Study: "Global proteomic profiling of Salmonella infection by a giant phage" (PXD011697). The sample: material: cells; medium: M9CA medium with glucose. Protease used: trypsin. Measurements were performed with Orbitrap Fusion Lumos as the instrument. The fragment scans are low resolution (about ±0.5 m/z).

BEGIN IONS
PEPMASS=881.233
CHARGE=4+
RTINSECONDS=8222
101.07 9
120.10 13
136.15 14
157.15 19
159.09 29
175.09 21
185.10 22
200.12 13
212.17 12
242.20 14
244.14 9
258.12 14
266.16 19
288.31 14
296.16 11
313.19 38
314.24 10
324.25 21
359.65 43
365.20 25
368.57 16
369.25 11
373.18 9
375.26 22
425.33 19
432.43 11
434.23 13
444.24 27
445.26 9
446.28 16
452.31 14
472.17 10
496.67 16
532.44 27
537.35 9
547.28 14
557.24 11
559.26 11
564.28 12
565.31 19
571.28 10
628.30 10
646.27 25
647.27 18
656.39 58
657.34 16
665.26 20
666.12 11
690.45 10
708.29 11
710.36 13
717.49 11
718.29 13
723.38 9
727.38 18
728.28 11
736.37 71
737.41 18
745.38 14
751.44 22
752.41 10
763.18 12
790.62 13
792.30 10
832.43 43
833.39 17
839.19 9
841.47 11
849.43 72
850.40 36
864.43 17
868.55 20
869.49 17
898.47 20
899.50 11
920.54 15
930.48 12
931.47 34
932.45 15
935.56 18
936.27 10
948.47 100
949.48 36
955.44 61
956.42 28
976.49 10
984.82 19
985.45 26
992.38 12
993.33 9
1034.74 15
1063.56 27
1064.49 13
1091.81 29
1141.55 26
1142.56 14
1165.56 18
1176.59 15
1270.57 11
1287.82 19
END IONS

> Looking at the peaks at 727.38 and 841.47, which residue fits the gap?
The gap equals 114.09 and corresponds to asparagine (N), which has a residue mass of 114.04.

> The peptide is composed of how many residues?
Residue count: 33.

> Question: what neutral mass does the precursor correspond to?
Multiplying (m/z − 1.00728) by 4 gives a neutral mass of 3520.903 Da.

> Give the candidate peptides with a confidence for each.
HQINATALVPPAVSLWLQAIQEWGGNAPLASLR
Match probability: 0.99

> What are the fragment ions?
y1 at 175.09, y2 at 288.31, y3 at 375.26, y4 at 446.28, y5 at 559.26, y6 at 656.39, y7 at 727.38, y8 at 841.47, y9 at 898.47, y10 at 955.44, y11 at 1141.55, y12 at 1270.57, y24++ at 1287.82, b2 at 266.16, b5 at 564.28, b6 at 665.26, b7 at 736.37, b8 at 849.43, b8++ at 425.33, b9 at 948.47, y7-NH3 at 710.36, b5-NH3 at 547.28, b8-NH3 at 832.43, b9-H2O at 930.48, b9-NH3 at 931.47, a9 at 920.54, W immonium at 159.09, y6 13C at 657.34, b6 13C at 666.12, y7 13C at 728.28, b7 13C at 737.41, b8-NH3 13C at 833.39, b8 13C at 850.40, y9 13C at 899.50, b9-NH3 13C at 932.45, b9 13C at 949.48, y10 13C at 956.42

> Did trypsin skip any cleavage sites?
It has none.

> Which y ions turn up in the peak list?
y1, y2, y3, y4, y5, y6, y7, y8, y9, y10, y11, y12 and y24.